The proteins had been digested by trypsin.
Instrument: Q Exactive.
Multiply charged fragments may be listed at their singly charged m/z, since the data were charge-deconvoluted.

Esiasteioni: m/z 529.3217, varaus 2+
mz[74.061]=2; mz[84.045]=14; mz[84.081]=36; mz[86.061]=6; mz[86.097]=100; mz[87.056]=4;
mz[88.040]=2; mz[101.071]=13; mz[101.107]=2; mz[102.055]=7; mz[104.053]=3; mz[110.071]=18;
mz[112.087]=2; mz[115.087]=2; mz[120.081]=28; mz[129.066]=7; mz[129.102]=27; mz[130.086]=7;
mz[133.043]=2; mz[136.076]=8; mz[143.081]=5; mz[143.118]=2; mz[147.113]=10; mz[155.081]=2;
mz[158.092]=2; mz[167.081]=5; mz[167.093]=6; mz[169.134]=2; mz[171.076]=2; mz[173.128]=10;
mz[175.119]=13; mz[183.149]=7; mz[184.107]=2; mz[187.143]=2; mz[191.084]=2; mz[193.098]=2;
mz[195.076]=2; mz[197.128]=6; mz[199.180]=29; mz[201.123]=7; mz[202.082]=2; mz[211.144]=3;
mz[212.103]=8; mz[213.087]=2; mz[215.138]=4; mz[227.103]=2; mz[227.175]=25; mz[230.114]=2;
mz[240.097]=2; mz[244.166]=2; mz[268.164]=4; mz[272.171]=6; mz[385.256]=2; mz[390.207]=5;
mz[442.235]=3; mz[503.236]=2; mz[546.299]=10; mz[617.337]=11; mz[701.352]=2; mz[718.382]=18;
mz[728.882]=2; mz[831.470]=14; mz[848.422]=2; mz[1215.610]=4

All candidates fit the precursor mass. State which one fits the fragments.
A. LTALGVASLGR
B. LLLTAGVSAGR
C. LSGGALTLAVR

LLLTAGVSAGR, listed as B. Matched b and y ions by option: 2 for A, 7 for B and 2 for C.

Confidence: 0.99
Peak assignments: {"imm. T": 74.061, "imm. L/I": 86.097, "int(AG-CO)": 101.071, "imm. R-NH3": 112.087, "int(AG)": 129.066, "y1-NH3+": 158.092, "y1+": 175.119, "int(LT-CO)": 187.143, "int(LT-H2O)": 197.128, "a2+": 199.180, "int(TAG-H2O)": 212.103, "int(LT)": 215.138, "b2+": 227.175, "int(TAG)": 230.114, "y4+": 390.207, "y6+": 546.299, "y7+": 617.337, "y8-NH3+": 701.352, "y8+": 718.382, "y9+": 831.470}